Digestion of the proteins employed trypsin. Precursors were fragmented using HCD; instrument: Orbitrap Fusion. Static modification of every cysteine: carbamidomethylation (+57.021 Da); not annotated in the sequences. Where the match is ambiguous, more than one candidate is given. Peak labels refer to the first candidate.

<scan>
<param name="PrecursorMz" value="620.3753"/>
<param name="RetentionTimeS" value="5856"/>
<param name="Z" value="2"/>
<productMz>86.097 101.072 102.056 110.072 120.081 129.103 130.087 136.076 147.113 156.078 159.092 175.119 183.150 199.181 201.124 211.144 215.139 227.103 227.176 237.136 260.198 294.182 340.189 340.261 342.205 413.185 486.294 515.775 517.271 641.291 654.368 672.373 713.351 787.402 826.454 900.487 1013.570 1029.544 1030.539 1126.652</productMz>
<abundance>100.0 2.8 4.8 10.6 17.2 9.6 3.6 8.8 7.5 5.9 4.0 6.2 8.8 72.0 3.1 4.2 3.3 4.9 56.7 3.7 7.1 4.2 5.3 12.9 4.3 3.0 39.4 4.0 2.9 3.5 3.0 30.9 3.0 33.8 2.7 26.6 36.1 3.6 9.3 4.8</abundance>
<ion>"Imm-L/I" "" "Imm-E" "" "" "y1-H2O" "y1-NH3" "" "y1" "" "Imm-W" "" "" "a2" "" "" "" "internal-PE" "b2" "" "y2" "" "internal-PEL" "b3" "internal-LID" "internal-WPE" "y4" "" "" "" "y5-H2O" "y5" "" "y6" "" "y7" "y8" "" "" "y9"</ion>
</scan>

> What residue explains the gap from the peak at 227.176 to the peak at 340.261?
The match is leucine or isoleucine (L/I): gap 113.085, residue mass 113.084.

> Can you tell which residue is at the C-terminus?
K, that is, lysine.

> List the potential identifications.
- LLLIDWPELK (prob. 99%)

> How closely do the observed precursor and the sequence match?
Calc. m/z 620.3710, error +6.9 ppm.

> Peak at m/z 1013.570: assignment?
The m/z 1013.570 peak is y8, meaning the last 8 residues (LIDWPELK), charge 1+.

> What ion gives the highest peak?
That's Imm-L/I at m/z 86.097, in other words the immonium ion of leucine or isoleucine.